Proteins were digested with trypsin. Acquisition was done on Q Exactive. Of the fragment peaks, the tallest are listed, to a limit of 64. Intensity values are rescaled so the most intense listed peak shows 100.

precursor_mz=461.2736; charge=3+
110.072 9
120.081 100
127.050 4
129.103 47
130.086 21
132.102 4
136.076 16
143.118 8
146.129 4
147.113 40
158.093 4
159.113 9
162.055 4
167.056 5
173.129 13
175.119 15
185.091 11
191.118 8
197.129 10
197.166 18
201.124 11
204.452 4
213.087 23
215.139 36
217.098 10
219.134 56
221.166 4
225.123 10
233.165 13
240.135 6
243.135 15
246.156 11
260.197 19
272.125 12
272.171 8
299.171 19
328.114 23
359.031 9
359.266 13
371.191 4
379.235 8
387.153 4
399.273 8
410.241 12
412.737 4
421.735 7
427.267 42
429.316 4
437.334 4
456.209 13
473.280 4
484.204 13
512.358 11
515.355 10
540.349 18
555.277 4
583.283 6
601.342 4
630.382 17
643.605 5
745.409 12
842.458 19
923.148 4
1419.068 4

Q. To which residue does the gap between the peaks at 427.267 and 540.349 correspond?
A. Difference 113.082, in line with leucine or isoleucine (L/I) (residue mass 113.084).

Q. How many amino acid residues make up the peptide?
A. The peptide is 13 residues long.

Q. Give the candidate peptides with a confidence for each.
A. KQGILPDN[+0.9840]GVVLK
Match confidence: confident, 99%

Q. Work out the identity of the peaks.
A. b2-H2O^2 = 120.081, y1-H2O = 129.103, b4 = 427.267, y1 = 147.113, internal PDN[+0.9840] = 328.114, y1-NH3 = 130.086, internal QGI = 299.171, y2 = 260.197, y8 = 842.458, b5 = 540.349, y6 = 630.382, internal PDN[+0.9840]GV = 484.204, y3 = 359.266, b4-NH3 = 410.241, y7 = 745.409, internal N[+0.9840]GV = 272.125, a5 = 512.358, y5 = 515.355, a4 = 399.273, y8^2 = 421.735, b2-NH3 = 240.135, internal N[+0.9840]GVV = 371.191, internal DN[+0.9840]GV = 387.153

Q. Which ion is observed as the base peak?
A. m/z 120.081: b2-H2O^2, the first 2 residues (KQ), charge 2+ after loss of water.

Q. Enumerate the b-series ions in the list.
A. b4 and b5.

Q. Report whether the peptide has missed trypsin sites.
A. 1, on the C-terminal side of K1.